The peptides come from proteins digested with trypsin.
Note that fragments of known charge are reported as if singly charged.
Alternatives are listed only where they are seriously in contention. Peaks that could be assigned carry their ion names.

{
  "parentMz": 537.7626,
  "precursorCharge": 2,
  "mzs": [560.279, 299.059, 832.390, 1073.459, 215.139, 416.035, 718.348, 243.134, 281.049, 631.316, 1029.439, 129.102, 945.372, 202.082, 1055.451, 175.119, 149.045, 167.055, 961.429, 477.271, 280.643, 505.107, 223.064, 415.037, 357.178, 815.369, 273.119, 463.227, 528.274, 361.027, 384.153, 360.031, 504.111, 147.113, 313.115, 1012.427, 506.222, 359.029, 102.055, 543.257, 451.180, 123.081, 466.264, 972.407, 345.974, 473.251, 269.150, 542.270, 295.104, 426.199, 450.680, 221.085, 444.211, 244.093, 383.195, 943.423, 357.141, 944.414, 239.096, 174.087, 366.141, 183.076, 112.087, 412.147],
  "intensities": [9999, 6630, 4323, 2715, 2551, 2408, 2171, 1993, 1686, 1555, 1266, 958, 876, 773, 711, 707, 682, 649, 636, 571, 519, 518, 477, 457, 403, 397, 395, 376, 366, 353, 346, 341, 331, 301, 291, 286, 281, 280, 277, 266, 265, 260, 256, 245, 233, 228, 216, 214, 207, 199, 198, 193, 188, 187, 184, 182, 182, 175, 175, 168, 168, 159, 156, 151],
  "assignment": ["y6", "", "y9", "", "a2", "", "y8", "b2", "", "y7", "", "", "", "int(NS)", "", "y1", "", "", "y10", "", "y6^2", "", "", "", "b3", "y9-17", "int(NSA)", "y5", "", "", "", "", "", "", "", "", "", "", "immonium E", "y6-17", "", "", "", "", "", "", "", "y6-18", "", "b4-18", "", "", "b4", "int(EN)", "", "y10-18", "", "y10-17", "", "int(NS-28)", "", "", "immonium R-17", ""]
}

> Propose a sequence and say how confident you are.
LENSAPSGSGR (high)

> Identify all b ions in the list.
b2, b3 and b4.